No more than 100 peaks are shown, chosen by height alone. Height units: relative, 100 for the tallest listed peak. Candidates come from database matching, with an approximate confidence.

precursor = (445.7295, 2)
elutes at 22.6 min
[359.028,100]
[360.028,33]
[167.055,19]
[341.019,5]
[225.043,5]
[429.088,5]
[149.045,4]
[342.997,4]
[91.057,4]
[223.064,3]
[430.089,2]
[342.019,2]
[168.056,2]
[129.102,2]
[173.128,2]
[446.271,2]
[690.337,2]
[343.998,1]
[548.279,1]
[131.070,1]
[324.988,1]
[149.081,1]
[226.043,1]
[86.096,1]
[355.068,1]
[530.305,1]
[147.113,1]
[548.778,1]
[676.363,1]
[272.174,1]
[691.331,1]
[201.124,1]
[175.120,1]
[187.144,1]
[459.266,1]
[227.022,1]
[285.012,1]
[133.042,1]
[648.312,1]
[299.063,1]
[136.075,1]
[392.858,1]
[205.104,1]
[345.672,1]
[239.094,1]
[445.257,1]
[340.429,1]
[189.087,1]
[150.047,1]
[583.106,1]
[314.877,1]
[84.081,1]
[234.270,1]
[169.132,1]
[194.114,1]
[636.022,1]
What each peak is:
m/z 86.10: imm. L/I
m/z 133.04: imm. C(cam)
m/z 173.13: a2
m/z 175.12: y1
m/z 201.12: b2
m/z 345.67: y6++
m/z 459.27: y4
m/z 530.31: y5
m/z 690.34: y6
Peptide: SLC(+57.02)AAVNR, low
Neutral mass: 889.444 Da

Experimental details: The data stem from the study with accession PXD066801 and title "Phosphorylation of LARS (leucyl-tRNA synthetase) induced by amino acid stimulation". The sample was obtained from Homo sapiens. The study asks which post-translational modifications leucyl-tRNA synthetase (LARS) acquires when cells are stimulated with amino acids, linked to its lysosomal, mTORC1-activating role. FLAG-tagged LARS expressed in HEK293T cells was affinity-purified after 24 h amino acid starvation or after 1 h amino acid restimulation, and the LARS gel band was analysed for phosphorylation. Sample conditions: strain: HEK293T; material: cells; genotype: overexpression of FLAG-tagged LARS; extract: anti-FLAG affinity purification, in-gel digest of LARS band. Proteins were proteolysed with trypsin. Recorded on Orbitrap Eclipse.